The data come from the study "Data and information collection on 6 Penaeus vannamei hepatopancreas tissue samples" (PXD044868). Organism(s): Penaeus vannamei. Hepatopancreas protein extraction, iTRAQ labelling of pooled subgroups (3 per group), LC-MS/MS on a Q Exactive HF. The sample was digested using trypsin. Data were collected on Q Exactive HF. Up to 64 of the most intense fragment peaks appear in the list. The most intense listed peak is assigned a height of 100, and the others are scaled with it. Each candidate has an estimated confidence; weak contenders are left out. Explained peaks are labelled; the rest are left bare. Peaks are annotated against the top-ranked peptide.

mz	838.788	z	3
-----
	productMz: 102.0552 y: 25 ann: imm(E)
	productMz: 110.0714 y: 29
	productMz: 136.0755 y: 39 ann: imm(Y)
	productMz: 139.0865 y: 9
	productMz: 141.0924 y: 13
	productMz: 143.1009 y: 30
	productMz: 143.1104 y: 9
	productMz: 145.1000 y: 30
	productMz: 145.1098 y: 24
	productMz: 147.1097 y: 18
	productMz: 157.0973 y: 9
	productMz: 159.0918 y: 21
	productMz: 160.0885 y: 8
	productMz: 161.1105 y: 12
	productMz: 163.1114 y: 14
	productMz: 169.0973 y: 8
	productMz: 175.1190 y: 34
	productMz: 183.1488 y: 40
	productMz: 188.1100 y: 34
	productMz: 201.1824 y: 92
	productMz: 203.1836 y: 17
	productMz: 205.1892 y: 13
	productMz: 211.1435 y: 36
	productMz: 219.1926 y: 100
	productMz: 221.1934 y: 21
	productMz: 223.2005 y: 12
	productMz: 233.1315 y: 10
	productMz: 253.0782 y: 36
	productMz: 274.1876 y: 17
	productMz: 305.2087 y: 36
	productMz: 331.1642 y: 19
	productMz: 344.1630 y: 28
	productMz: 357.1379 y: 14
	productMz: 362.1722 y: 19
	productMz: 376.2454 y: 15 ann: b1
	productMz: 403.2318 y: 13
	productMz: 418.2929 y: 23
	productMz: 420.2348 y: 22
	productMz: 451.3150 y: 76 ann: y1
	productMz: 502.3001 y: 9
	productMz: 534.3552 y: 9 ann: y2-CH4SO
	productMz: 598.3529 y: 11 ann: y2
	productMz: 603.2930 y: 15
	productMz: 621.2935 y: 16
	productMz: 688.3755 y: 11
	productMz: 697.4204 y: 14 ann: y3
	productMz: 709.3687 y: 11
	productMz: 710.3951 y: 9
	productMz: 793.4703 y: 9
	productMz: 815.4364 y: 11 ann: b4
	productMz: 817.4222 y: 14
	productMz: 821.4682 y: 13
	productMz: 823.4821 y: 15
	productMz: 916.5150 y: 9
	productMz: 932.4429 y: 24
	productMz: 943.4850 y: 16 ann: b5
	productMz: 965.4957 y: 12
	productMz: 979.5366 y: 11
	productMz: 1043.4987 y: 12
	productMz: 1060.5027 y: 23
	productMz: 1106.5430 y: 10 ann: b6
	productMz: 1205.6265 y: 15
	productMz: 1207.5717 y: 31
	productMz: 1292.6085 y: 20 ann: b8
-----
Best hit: (itraq8)-AYFEQYGEIVDVVVM(ox)K(itraq8), near certain, 99%
Chemical formula: C102[13C]14H180N24[15N]2O33S; Monoisotopic mass: 2513.3337 Da; Backbone bonds with an ion: 8 of 15; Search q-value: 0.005; Residues the ladder does not order: Y2-E4, G7-E8, I9-V13